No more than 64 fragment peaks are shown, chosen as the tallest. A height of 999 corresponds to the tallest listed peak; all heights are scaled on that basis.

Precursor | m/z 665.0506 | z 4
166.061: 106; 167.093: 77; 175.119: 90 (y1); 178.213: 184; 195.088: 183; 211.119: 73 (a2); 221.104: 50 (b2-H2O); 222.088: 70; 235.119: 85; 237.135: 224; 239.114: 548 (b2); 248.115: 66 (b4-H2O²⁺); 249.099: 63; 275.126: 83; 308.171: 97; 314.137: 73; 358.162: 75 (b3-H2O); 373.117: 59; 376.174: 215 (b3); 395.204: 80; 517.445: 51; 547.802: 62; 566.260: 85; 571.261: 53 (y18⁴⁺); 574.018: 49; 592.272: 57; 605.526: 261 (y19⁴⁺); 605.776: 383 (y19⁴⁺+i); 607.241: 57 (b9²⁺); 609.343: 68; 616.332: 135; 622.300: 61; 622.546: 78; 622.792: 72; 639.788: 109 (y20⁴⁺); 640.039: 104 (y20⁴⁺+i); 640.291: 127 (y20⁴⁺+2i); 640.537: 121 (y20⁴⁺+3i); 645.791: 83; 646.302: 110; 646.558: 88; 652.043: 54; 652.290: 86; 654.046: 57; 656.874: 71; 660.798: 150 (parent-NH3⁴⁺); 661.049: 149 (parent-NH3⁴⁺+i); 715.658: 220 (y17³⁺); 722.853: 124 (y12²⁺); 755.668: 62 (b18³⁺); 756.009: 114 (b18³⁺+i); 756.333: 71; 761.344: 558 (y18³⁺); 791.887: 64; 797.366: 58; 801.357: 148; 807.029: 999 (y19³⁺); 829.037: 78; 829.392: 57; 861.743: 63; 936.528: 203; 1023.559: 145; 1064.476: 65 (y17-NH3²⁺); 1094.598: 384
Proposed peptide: THHHSC(cam)C(cam)RHPPSPIRDEC(cam)FAR
Chance of being right: 0.90
Also possible: none found
Elemental formula: C109H165N41O32S3; Calculated monoisotopic mass: 2656.1706 Da; Mass error: +1.0 ppm; Intensity explained: 55%; Bonds covered: 7 of 20; Protein match: Extracellular matrix protein 1 (ECM1, A0A5K1UPK1); Position in protein: 405-425
Apparently also in the isolation window: VHASPEHVVVTR (2+, m/z 665.87): 237.135 = b2, 308.171 = b3, 395.204 = b4, 936.528 = y8, 1023.559 = y9, 1094.598 = y10

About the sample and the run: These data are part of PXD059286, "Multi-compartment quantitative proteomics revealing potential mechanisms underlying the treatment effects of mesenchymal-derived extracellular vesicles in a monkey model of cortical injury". organism=Macaca mulatta. Conditions of this sample: material: depleted plasma; health: cortical injury of primary motor cortex; time: 14 days after injury (before second infusion). For digestion, trypsin was used. MS instrument: Orbitrap Fusion Lumos | fragmentation: HCD.